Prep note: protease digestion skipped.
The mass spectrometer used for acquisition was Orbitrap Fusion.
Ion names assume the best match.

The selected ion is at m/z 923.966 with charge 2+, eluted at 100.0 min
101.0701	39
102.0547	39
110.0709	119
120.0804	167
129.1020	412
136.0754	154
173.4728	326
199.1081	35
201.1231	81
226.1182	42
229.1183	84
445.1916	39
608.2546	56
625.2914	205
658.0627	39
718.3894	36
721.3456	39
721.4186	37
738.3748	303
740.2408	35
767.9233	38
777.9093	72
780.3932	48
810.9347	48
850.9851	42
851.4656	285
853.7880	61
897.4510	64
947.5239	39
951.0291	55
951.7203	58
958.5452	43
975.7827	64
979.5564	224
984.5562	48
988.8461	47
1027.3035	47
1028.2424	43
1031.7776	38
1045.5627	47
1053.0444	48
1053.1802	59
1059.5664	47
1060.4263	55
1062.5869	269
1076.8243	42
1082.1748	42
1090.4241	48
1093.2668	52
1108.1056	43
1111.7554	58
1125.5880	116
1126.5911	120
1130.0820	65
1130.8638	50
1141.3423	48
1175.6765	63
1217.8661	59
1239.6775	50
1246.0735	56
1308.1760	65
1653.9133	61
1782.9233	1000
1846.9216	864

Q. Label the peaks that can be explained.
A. 102.0547 -> immonium E | 136.0754 -> immonium Y | 201.1231 -> a2 | 229.1183 -> b2 | 445.1916 -> b4 | 608.2546 -> b5 | 625.2914 -> y5 | 721.3456 -> b6 | 738.3748 -> y6 | 851.4656 -> y7 | 979.5564 -> y8 | 1062.5869 -> y9-CH4SO | 1126.5911 -> y9 | 1175.6765 -> y10-CH4SO | 1239.6775 -> y10 | 1846.9216 -> prec

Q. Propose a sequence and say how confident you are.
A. {"DLTDYLM(+15.99)KILTERGY": "secure"}

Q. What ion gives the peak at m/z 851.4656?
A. m/z: 851.4656 | Ion: y7 | Description: the last 7 residues (ILTERGY), charge 1+

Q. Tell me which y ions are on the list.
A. y5, y6, y7, y8, y9 and y10.

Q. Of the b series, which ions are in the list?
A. b2, b4, b5 and b6.

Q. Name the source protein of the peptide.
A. Actin, cytoplasmic 2 (ACTG1, P63261), residues 184 to 198 (shared; other genes: 6).